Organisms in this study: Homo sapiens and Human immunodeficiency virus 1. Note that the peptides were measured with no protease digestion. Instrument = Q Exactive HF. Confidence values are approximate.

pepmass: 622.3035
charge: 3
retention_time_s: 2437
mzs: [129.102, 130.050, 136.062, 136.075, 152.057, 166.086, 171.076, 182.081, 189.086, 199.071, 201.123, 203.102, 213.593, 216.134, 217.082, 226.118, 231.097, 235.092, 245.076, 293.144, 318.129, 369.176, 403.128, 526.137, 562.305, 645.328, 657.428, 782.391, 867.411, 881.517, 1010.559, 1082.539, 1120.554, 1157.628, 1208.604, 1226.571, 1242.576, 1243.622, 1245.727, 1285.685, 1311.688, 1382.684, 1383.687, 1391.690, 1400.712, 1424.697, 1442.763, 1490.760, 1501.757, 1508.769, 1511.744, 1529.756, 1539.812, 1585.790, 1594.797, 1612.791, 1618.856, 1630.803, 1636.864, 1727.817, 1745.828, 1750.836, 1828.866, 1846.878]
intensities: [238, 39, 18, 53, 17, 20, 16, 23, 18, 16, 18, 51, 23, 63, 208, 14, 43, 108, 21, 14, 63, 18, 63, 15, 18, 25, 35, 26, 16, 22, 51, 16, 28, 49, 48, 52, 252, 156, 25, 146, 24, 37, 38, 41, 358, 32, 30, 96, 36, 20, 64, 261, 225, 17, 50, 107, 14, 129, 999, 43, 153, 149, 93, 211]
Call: SKKSLLSHEFQDETDT
ID confidence: 0.99
Modifications: none
Chemical formula: C79H125N21O31
Backbone bonds with an ion: 10 of 15
Neutral mass: 1863.889 Da
Order not shown by the fragments: S1-K2, K3-L6, S7-H8
Fragment ions: 216.13 is b2+, 217.08 is y2-H2O+, 235.09 is y2+, 318.13 is y3-H2O+, 657.43 is b6+, 881.52 is b8+, 1010.56 is b9+, 1157.63 is b10+, 1285.69 is b11+, 1383.69 is b12-NH3+, 1400.71 is b12+, 1501.76 is a13+, 1511.74 is b13-H2O+, 1529.76 is b13+, 1612.79 is b14-H2O+, 1630.80 is b14+, 1727.82 is b15-H2O+, 1745.83 is b15+